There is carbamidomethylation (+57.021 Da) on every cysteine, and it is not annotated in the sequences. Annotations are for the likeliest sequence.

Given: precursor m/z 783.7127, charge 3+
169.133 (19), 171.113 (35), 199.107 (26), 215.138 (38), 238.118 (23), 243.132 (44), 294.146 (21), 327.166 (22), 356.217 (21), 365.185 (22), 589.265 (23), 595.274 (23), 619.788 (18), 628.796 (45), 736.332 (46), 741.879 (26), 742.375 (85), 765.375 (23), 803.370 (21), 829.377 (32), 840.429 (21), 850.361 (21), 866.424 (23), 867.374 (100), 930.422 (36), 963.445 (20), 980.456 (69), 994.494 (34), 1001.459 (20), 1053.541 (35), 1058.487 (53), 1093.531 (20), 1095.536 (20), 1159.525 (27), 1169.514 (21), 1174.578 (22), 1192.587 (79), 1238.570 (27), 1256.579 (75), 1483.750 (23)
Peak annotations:
  294.146 y2+
  365.185 y3+
  595.274 y5+
  829.377 y7+
  930.422 y8+
  1001.459 y9+
  1058.487 y10+
  1159.525 y11+
  1256.579 y12+
  628.796 y12++
  741.879 y14++
  589.265 b5+
  736.332 b6+
  867.374 b7+
  980.456 b8+
  1093.531 b9+
  765.375 y7-CH4SO+
  866.424 y8-CH4SO+
  1095.536 y11-CH4SO+
  1192.587 y12-CH4SO+
  1238.570 y12-H2O+
  619.788 y12-H2O++
  803.370 b7-CH4SO+
  171.113 PT-CO internal
  199.107 PT internal
  327.166 PTGA internal
Possible sequences:
* LAM[+15.9949]QEFMILPTGATSFTEAM[+15.9949]K (99%)
PTMs: oxidation on M3 and oxidation on M20
Elemental formula: C103H165N23O33S3
Theoretical neutral mass: 2348.1102 Da
Precursor error: +2.6 ppm
Share of listed intensity explained: 69%
Bonds covered: 13 of 20
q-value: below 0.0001
Source protein: Enolase (Eno, P15007)
Location: 230-250
Taxon: Drosophila melanogaster
Order not fixed by the main ion series: L1-E5, S15-F16, T17-E18, M20-K21

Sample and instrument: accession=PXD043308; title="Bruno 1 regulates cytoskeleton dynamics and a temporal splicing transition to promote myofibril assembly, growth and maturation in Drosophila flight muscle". The sample was sourced from Drosophila melanogaster. Sample details: material: flight muscle. Peptides were generated by digestion with trypsin. The instrument in this experiment was Q Exactive HF; ions were fragmented by HCD.